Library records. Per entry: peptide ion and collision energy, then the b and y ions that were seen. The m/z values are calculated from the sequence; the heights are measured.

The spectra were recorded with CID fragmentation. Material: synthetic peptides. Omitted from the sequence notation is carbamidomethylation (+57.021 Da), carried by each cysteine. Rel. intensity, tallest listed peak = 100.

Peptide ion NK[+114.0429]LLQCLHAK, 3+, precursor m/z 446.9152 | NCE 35
147.113 3 y1
218.150 5 y2
234.650 3 y4^2+
235.640 2 b3^2+
292.182 3 b4^2+
314.665 6 y5^2+
355.209 8 y3
356.211 6 b5^2+
357.188 17 b2
378.695 16 y6^2+
435.237 100 y7^2+
436.226 10 b6^2+
468.293 7 y4
470.272 13 b3
491.779 63 y8^2+
492.768 42 b7^2+
561.298 7 b8^2+
583.356 8 b4
596.816 5 b9^2+
612.848 57 y9^2+
628.324 20 y5
711.415 2 b5
756.382 14 y6
869.466 2 y7

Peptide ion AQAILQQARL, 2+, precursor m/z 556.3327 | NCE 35
200.103 23 b2
271.140 45 b3
288.203 25 y2
359.240 27 y3
364.724 1 y6^2+
384.224 37 b4
421.266 2 y7^2+
456.785 10 y8^2+
487.299 37 y4
490.785 93 b9^2+
497.308 34 b5
520.814 27 y9^2+
615.357 65 y5
625.367 18 b6
728.441 100 y6
753.425 24 b7
824.462 23 b8
841.525 42 y7
912.562 83 y8
980.564 1 b9

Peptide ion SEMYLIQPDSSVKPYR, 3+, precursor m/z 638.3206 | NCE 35
217.082 9 b2
348.122 10 b3
418.735 5 y7^2+
435.235 2 y3
476.248 2 y8^2+
511.186 11 b4
524.775 38 y9^2+
563.330 2 y4
588.804 43 y10^2+
624.270 19 b5
645.346 31 y11^2+
701.888 100 y12^2+
737.354 16 b6
739.863 3 b13^2+
783.420 95 y13^2+
836.462 2 y7
848.940 92 y14^2+
865.412 7 b7
1048.542 12 y9